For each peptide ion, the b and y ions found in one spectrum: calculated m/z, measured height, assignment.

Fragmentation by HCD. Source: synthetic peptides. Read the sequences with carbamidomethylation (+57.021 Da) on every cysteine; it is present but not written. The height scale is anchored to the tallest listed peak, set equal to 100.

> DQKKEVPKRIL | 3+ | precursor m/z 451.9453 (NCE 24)
244.093 : 29 = b2
313.721 : 79 = y5^2+
363.255 : 75 = y6^2+
364.701 : 39 = b6^2+
427.777 : 7 = y7^2+
491.824 : 39 = y8^2+
529.382 : 11 = y4
555.872 : 100 = y9^2+
626.435 : 57 = y5
629.325 : 29 = b5
728.394 : 18 = b6

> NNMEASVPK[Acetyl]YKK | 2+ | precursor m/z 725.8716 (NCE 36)
147.113 : 7 = y1
229.093 : 62 = b2
275.208 : 9 = y2
360.134 : 18 = b3
438.271 : 15 = y3
489.176 : 3 = b4
560.213 : 2 = b5
608.377 : 3 = y4
705.429 : 100 = y5
804.498 : 7 = y6
891.530 : 20 = y7
962.567 : 26 = y8
1091.609 : 18 = y9
1222.650 : 9 = y10

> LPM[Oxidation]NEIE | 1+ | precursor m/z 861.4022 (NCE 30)
211.144 : 14 = b2
358.180 : 8 = b3
472.222 : 16 = b4
601.265 : 100 = b5
714.349 : 28 = b6
748.318 : 44 = y6

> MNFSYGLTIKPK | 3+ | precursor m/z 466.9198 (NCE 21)
147.113 : 1 = y1
243.176 : 1 = y4^2+
244.166 : 8 = y2
246.091 : 33 = b2
293.700 : 12 = y5^2+
350.242 : 3 = y6^2+
372.261 : 5 = y3
378.753 : 6 = y7^2+
393.159 : 5 = b3
460.284 : 20 = y8^2+
480.191 : 2 = b4
485.345 : 11 = y4
503.800 : 33 = y9^2+
577.334 : 100 = y10^2+
586.392 : 27 = y5
634.356 : 96 = y11^2+
699.476 : 2 = y6
700.276 : 5 = b6
756.498 : 10 = y7
813.360 : 2 = b7
919.561 : 5 = y8
1006.593 : 5 = y9

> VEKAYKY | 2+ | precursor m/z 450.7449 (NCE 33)
182.081 : 100 = y1
229.118 : 55 = b2
310.176 : 79 = y2
336.689 : 23 = y5^2+
357.213 : 6 = b3
401.211 : 14 = y6^2+
428.250 : 33 = b4
473.239 : 38 = y3
544.277 : 44 = y4
591.314 : 14 = b5
672.372 : 91 = y5
801.414 : 54 = y6

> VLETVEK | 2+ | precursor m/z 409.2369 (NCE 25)
147.113 : 4 = y1
213.160 : 26 = b2
276.155 : 9 = y2
342.202 : 1 = b3
359.703 : 4 = y6^2+
375.224 : 5 = y3
476.271 : 16 = y4
605.314 : 100 = y5
718.398 : 52 = y6

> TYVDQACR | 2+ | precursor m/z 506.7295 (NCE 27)
175.119 : 2 = y1
265.118 : 50 = b2
335.150 : 4 = y2
364.187 : 5 = b3
374.674 : 4 = y6^2+
406.187 : 9 = y3
456.206 : 4 = y7^2+
479.214 : 1 = b4
534.245 : 16 = y4
649.272 : 55 = y5
748.341 : 100 = y6
911.404 : 4 = y7

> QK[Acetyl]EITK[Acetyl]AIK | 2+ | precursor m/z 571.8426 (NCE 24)
147.113 : 27 = y1
260.197 : 12 = y2
299.171 : 19 = b2
331.234 : 14 = y3
406.729 : 1 = b6^2+
428.214 : 5 = b3
442.248 : 1 = b7^2+
501.340 : 20 = y4
507.813 : 5 = y8^2+
541.298 : 4 = b4
602.387 : 79 = y5
715.471 : 43 = y6
844.514 : 100 = y7
883.488 : 5 = b7
1014.619 : 2 = y8

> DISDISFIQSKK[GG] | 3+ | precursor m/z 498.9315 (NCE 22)
229.118 : 33 = b2
261.156 : 7 = y1
302.674 : 2 = y4^2+
316.150 : 11 = b3
359.216 : 8 = y5^2+
389.251 : 2 = y2
431.177 : 6 = b4
432.751 : 4 = y6^2+
476.283 : 22 = y3
532.809 : 13 = y8^2+
544.261 : 2 = b5
590.322 : 9 = y9^2+
604.341 : 31 = y4
633.838 : 100 = y10^2+
690.380 : 7 = y11^2+
717.425 : 18 = y5
864.494 : 10 = y6
951.526 : 16 = y7

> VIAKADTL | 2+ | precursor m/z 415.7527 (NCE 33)
132.102 : 17 = y1
213.160 : 20 = b2
233.150 : 14 = y2
284.197 : 2 = b3
419.214 : 3 = y4
483.329 : 2 = b5
547.309 : 26 = y5
598.356 : 6 = b6
618.346 : 100 = y6
699.404 : 3 = b7
731.430 : 22 = y7

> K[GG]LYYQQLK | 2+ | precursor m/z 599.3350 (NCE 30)
147.113 : 20 = y1
260.197 : 16 = y2
356.229 : 23 = b2
388.255 : 15 = y3
405.711 : 5 = b5^2+
516.314 : 12 = y4
519.293 : 21 = b3
679.377 : 31 = y5
682.356 : 10 = b4
810.414 : 12 = b5
842.441 : 100 = y6
938.473 : 15 = b6
955.525 : 24 = y7
1051.557 : 8 = b7